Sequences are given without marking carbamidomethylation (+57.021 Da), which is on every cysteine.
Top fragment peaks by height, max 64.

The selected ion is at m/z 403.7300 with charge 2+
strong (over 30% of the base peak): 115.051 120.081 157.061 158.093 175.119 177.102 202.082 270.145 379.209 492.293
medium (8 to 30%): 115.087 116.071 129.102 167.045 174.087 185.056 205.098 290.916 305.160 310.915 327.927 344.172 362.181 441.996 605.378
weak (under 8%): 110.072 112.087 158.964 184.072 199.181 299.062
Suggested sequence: SNILFGR
Probability correct: 0.40
Other contenders: SNLLGFR (0.25); none of these (0.35)
Another sequence also explains some of the peaks.
Measured neutral mass: 805.445 Da
Fragment assignments, assuming the first: 112.087 (imm(R-NH3)); 120.081 (imm(F)); 158.093 (y1-NH3); 174.087 (a2); 175.119 (y1); 177.102 (int(FG-CO)); 184.072 (b2-H2O); 185.056 (b2-NH3); 202.082 (b2); 205.098 (int(FG)); 362.181 (y3-NH3); 379.209 (y3); 492.293 (y4); 605.378 (y5)

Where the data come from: Species: Rattus norvegicus. Experimental condition: method: nanoLC-MS/MS, data-dependent acquisition, label-free. enzyme=trypsin.